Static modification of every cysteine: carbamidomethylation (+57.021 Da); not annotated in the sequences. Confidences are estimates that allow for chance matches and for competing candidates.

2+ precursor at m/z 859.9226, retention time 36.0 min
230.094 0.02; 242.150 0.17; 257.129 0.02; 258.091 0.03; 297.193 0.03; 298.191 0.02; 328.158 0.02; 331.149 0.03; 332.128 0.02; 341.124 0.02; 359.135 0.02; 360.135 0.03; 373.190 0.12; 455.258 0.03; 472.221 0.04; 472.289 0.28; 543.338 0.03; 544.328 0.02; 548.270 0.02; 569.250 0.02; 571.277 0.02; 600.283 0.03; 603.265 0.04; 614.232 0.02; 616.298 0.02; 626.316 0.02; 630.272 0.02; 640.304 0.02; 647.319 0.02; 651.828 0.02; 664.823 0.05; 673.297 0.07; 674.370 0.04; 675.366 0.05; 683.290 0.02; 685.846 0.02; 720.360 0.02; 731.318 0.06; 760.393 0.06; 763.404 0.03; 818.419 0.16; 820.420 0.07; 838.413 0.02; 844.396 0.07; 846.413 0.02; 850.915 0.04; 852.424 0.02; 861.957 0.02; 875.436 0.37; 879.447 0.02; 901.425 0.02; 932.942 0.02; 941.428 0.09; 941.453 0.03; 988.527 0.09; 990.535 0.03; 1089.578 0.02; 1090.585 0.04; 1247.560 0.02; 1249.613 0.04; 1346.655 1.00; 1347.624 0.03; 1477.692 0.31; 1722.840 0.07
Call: AVAMPCTLGGSMAPVTR [99%]
Mods: only the fixed ones | Formula: C71H123N21O22S3 | Error: -0.4 ppm | Intensity explained: 71% | Neutral mass: 1717.831 Da
Marked peaks:
ion	m/z
y13	1346.655
y9	875.436
y14	1477.692
y4	472.289
b3	242.150
y8	818.419
b4	373.190
y10	988.527
b8	844.396
b7	731.318
y13-H2O 2+	664.823
y6	674.370
int PCTL	472.221
y12	1249.613
precursor-H2O 2+	850.915
int PC	258.091
y4-NH3	455.258
b6	630.272
y11	1089.578
b13	1247.560
int PC-CO	230.094
y12-H2O 2+	616.298
int PCT	359.135
b9	901.425

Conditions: The biological material was derived from Caulobacter vibrioides NA1000. Digestion enzyme: trypsin. These spectra were measured on timsTOF Pro.